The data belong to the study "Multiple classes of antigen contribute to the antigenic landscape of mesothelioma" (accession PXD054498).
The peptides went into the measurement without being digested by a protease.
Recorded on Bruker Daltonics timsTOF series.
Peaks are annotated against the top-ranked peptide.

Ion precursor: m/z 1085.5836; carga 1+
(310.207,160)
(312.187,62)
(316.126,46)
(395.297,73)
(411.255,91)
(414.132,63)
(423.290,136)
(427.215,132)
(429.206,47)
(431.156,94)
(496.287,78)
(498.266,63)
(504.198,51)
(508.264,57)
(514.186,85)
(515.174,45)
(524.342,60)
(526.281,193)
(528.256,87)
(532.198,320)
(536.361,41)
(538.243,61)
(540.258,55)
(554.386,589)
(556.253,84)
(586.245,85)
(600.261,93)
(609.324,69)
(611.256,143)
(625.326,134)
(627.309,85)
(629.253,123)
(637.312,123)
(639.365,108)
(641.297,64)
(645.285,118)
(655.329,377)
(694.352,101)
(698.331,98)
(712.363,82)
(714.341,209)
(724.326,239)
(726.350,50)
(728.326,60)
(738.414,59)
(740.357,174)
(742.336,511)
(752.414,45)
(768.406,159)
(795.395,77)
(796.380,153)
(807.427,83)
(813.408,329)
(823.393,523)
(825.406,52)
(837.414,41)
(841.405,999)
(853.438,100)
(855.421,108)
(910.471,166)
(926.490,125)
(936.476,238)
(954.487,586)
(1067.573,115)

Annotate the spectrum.
  554.386 y5
  316.126 b2 +WE
  431.156 b3 +D
  532.198 b4 +T
  629.253 b5 +P
  742.336 b6 +L
  841.405 b7 +V
  954.487 b8 +I
  514.186 b4-H2O
  724.326 b6-H2O
  823.393 b7-H2O
  936.476 b8-H2O
  504.198 a4
  714.341 a6
  813.408 a7
  926.490 a8
  1067.573 precursor-H2O
  310.207 internal-PLV
  312.187 internal-TPL
  411.255 internal-TPLV
  423.290 internal-PLVI
  427.215 internal-DTPL

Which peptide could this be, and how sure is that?
WEDTPLVIL, probability 99%

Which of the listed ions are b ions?
b2, b3, b4, b5, b6, b7 and b8.